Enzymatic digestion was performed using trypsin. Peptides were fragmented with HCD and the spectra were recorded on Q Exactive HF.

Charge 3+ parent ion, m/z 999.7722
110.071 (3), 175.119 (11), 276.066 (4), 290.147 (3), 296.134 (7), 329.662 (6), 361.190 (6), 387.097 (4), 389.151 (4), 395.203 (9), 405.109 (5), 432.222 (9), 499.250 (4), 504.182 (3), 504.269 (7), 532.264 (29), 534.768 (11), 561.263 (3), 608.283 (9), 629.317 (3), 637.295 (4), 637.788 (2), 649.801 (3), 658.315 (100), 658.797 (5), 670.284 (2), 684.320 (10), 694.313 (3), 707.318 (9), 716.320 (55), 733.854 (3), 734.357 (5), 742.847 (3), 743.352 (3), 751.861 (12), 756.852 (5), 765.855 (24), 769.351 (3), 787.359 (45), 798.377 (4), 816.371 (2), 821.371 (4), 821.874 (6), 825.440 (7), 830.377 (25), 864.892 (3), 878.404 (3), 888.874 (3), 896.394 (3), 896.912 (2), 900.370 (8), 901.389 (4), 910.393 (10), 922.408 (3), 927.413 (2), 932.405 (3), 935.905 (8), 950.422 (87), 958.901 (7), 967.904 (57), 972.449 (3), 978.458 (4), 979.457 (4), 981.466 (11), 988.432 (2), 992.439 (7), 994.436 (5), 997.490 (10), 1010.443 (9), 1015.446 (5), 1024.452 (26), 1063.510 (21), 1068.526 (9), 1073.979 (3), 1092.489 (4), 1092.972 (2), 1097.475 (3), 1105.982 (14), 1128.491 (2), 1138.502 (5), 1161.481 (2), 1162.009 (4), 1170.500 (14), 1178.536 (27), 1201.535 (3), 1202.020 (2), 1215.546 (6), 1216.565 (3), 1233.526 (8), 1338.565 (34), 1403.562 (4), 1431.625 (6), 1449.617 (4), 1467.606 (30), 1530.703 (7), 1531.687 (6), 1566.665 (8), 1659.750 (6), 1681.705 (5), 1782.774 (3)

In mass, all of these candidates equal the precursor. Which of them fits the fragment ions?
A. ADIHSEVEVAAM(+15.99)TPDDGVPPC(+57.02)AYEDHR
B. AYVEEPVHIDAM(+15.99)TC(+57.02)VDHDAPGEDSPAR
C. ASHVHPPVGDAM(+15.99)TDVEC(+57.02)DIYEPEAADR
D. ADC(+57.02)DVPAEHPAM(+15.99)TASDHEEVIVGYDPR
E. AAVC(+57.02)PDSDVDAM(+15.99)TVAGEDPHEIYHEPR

Answer: C (ASHVHPPVGDAM(+15.99)TDVEC(+57.02)DIYEPEAADR). Count of matched b and y ions: 4 for A, 2 for B, 37 for C, 1 for D and 1 for E.

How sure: 99%
Matched peaks:
110.071,imm(H)
175.119,y1
276.066,internal C(+57.02)D
290.147,y2
296.134,b3
329.662,y6++
387.097,internal EC(+57.02)D-H2O
389.151,internal VEC(+57.02)
395.203,b4
405.109,internal EC(+57.02)D
432.222,y4
499.250,b10++
504.269,a5
532.264,b5
534.768,b11++
561.263,y5
608.283,b12++
629.317,b6
649.801,b13-H2O++
658.315,y6
707.318,b14-H2O++
716.320,b14++
756.852,b15-H2O++
765.855,b15++
769.351,y7-H2O
787.359,y7
821.371,b16-H2O++
821.874,b16-H2O++ M+1
825.440,b8
830.377,b16++
901.389,b17-H2O++
910.393,b17++
932.405,y8-H2O
950.422,y8
958.901,b18-H2O++
967.904,b18++
997.490,b10
1015.446,b19-H2O++
1024.452,b19++
1063.510,y9
1068.526,b11
1105.982,b20++
1170.500,b21++
1178.536,y10
1201.535,y22-CH4SO++
1215.546,b12
1233.526,y22++
1338.565,y11
1431.625,b14
1467.606,y12
1530.703,b15
1566.665,y13
1659.750,b16
1681.705,y14